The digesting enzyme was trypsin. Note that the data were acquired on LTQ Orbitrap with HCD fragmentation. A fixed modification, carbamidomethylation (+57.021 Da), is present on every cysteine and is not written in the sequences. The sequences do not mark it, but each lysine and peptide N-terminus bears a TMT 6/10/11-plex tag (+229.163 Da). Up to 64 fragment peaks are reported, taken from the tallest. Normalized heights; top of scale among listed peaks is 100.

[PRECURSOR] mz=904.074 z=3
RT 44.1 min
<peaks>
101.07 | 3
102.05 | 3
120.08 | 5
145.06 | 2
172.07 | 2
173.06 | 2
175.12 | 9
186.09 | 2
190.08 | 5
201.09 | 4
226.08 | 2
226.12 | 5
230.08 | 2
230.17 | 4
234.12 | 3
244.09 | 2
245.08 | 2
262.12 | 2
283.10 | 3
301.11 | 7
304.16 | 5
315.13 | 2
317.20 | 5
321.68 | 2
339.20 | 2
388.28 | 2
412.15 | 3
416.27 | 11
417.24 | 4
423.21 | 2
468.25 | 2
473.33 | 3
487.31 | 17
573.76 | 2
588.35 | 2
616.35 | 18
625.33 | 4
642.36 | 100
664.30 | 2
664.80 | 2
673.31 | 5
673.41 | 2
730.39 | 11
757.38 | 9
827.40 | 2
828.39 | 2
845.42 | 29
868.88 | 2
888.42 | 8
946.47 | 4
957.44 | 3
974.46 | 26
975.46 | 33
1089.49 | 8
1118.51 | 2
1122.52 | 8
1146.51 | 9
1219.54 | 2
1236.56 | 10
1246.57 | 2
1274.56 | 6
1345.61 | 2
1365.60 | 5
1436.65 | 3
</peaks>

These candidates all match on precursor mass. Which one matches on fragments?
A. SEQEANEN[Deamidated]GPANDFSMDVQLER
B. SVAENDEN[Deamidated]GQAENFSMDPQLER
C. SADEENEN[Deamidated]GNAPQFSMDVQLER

SVAENDEN[Deamidated]GQAENFSMDPQLER, labeled B. Counting the matched b and y ions gives 5 for A, 24 for B and 4 for C.

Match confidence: secure, 99%
Assignments: 642.36 (y5), 975.46 (y8), 845.42 (b6), 974.46 (b7), 616.35 (b4), 487.31 (b3), 416.27 (b2), 730.39 (b5), 1236.56 (y10), 1146.51 (b9), 175.12 (y1), 757.38 (y6), 1122.52 (y9), 1089.49 (b8), 888.42 (y7), 301.11 (int N[Deamidated]GQ), 1274.56 (b10), 226.12 (int PQ), 317.20 (b1), 120.08 (Imm-F), 304.16 (y2), 1365.60 (y11), 946.47 (a7), 625.33 (y5-17), 201.09 (int AE), 417.24 (y3), 230.17 (tag ion), 1436.65 (y12), 101.07 (Imm-Q), 102.05 (Imm-E), 957.44 (b7-17), 234.12 (int NF-28), 244.09 (int EN), 388.28 (a2), 315.13 (int AEN), 828.39 (b6-17), 173.06 (int N[Deamidated]G), 226.08 (int EN-18), 145.06 (int N[Deamidated]G-28), 262.12 (int NF), 588.35 (a4), 1118.51 (a9), 1219.54 (y10-17), 245.08 (int DE), 186.09 (int GQ), 868.88 (y15^2), 827.40 (b6-18), 1345.61 (b11), 1246.57 (a10), 468.25 (int PQLE), 339.20 (int PQL), 321.68 (y5^2), 230.08 (int ND)